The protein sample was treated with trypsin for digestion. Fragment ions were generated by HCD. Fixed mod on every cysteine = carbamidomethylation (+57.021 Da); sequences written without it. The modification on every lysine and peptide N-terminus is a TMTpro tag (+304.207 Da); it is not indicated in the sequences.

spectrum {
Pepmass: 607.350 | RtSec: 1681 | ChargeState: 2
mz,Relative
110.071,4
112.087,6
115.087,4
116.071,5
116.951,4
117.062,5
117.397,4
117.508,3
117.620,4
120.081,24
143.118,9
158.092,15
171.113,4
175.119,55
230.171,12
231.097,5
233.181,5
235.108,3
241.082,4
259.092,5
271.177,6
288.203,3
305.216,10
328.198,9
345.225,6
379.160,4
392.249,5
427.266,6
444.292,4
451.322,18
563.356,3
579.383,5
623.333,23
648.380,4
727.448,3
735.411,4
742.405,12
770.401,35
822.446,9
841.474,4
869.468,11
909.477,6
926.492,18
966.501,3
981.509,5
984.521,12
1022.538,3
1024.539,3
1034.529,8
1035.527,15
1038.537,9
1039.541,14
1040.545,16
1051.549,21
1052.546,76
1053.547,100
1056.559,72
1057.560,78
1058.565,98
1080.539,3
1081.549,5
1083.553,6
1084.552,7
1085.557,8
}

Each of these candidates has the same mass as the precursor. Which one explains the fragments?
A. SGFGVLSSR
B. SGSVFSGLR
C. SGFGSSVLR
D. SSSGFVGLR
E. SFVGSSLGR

D, sequence SSSGFVGLR. Looking at matched b and y ions, we get 3 for A, 7 for B, 5 for C, 12 for D and 5 for E.

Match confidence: very high, 99%
Fragment annotation: 112.087 [R-NH3 immonium], 120.081 [F immonium], 158.092 [y1-NH3], 175.119 [y1], 271.177 [y2-NH3], 288.203 [y2], 305.216 [intact tag], 328.198 [y3-NH3], 345.225 [y3], 379.160 [SSGF internal], 392.249 [b1], 427.266 [y4-NH3], 444.292 [y4], 623.333 [b4], 648.380 [y6], 735.411 [y7], 742.405 [a5], 770.401 [b5], 822.446 [y8], 841.474 [a6], 869.468 [b6], 926.492 [b7]